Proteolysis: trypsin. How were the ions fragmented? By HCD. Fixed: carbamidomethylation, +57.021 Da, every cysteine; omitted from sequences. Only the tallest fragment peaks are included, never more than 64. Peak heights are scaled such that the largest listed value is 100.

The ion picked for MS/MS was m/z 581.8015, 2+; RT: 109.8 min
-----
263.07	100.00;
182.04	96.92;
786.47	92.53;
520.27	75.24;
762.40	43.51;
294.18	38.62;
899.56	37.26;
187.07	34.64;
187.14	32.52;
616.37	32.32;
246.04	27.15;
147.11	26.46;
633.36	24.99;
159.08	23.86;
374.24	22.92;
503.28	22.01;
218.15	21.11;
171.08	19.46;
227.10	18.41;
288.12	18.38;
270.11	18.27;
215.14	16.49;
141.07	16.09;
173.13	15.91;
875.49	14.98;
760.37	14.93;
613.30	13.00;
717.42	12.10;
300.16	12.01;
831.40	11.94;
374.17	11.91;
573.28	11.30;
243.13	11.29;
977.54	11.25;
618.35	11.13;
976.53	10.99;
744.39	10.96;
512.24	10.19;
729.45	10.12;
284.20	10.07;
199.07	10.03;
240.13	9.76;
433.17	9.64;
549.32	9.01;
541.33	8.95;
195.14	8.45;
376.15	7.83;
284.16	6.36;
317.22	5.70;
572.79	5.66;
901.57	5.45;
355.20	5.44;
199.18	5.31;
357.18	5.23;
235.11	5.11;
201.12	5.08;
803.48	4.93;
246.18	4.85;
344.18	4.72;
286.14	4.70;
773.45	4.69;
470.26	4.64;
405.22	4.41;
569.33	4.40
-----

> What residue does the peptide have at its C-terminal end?
Lysine, written K.

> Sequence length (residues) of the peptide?
10 residues long.

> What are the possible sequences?
- GETLELPEFK (99%)

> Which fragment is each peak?
147.11,y1
294.18,y2
520.27,y4
633.36,y5
762.40,y6
875.49,y7
976.53,y8
187.07,b2
288.12,b3
744.39,y6-H2O
270.11,b3-H2O
159.08,a2
573.28,p-NH3²⁺
344.18,int ETL
374.17,int PEF
977.54,y8 13C